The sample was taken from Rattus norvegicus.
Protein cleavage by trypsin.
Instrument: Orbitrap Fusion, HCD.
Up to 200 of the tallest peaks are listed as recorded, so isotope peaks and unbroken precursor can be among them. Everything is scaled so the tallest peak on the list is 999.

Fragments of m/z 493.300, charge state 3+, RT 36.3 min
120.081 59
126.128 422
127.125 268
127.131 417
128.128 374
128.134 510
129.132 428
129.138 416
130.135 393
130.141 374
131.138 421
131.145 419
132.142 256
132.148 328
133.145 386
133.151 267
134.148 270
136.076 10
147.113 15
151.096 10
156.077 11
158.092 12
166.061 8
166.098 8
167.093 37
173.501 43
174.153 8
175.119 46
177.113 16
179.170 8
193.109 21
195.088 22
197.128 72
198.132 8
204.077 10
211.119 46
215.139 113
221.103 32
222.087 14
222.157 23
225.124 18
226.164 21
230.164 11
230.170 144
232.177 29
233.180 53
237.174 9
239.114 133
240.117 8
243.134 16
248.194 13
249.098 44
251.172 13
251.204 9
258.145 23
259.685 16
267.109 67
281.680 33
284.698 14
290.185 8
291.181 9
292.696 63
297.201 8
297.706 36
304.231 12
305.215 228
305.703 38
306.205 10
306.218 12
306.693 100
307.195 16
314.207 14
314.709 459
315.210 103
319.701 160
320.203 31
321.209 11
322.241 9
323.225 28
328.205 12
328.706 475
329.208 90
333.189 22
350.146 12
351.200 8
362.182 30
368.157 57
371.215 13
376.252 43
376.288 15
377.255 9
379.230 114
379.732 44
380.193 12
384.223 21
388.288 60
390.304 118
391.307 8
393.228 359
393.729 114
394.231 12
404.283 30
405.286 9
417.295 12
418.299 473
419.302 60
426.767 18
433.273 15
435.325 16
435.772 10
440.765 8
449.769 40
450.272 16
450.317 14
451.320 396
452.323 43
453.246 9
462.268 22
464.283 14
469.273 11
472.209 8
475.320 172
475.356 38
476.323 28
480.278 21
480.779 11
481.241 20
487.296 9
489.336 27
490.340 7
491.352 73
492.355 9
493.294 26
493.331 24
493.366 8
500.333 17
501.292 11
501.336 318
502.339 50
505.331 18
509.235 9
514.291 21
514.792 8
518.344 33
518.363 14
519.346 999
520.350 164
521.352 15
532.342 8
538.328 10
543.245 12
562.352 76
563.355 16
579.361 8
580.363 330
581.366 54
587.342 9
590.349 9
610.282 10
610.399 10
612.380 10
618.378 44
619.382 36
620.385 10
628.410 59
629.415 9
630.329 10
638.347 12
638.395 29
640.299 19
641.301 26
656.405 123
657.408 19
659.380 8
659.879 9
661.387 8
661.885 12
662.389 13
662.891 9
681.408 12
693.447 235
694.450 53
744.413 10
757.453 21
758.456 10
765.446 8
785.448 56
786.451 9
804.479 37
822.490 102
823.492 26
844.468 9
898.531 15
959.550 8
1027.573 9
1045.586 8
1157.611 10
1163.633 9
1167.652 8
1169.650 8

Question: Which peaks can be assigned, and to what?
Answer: y_1 451.320, y_1++ 226.164, y_2 580.363, y_3 693.447, y_4 822.490, y_5 959.550, y_5++ 480.278, b_1 418.299, b_2 519.346, b_3 656.405, b_3++ 328.706, b_4 785.448, b_4++ 393.228, b_5 898.531, b_5++ 449.769, b_6 1027.573, b_6++ 514.291, y_2-H2O 562.352, y_2-H2O++ 281.680, y_4-H2O 804.479, b_2-H2O 501.336, b_3-H2O 638.395, b_3-H2O++ 319.701, b_4-H2O++ 384.223, b_5-H2O++ 440.765, a_1 390.304, a_2 491.352, a_3 628.410, a_4 757.453, precursor-H2O+++ 487.296, internal-TH-CO 211.119, internal-EL-CO 215.139, internal-TH-H2O 221.103, internal-EL-H2O 225.124, internal-TH 239.114, internal-EL 243.134, internal-HE-H2O 249.098, internal-HE 267.109, internal-THE-H2O 350.146, internal-HEL-H2O 362.182, internal-THE 368.157, internal-HEL 380.193, internal-THEL 481.241, internal-HELE 509.235, tag ion 305.215, tag reporter 126.128, tag reporter 127.125, tag reporter 127.131, tag reporter 128.128, tag reporter 128.134, tag reporter 129.132, tag reporter 129.138, tag reporter 130.135, tag reporter 130.141, tag reporter 131.138, tag reporter 131.145, tag reporter 132.142, tag reporter 132.148, tag reporter 133.145, tag reporter 133.151, tag reporter 134.148, internal-TH isotope 240.117, tag ion isotope 306.218, b_3-H2O++ isotope 320.203, b_3++ isotope 329.208, a_1 isotope 391.307, b_4++ isotope 393.729, b_4++ 2nd isotope 394.231, b_1 isotope 419.302, b_5++ isotope 450.272, y_1 isotope 452.323, y_5++ isotope 480.779, a_2 isotope 492.355, b_2-H2O isotope 502.339, b_6++ isotope 514.792, b_2 isotope 520.350, b_2 2nd isotope 521.352, y_2-H2O isotope 563.355, y_2 isotope 581.366, a_3 isotope 629.415, b_3 isotope 657.408, y_3 isotope 694.450, a_4 isotope 758.456, b_4 isotope 786.451, y_4 isotope 823.492

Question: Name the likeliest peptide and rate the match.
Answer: (tmtpro)-LTHELEK(tmtpro) 0.99

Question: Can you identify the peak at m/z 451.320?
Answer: The peak at m/z 451.320 is assigned to y_1, which represents the last residue (K), charge 1+.

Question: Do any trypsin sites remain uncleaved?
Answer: Missed cleavages: none.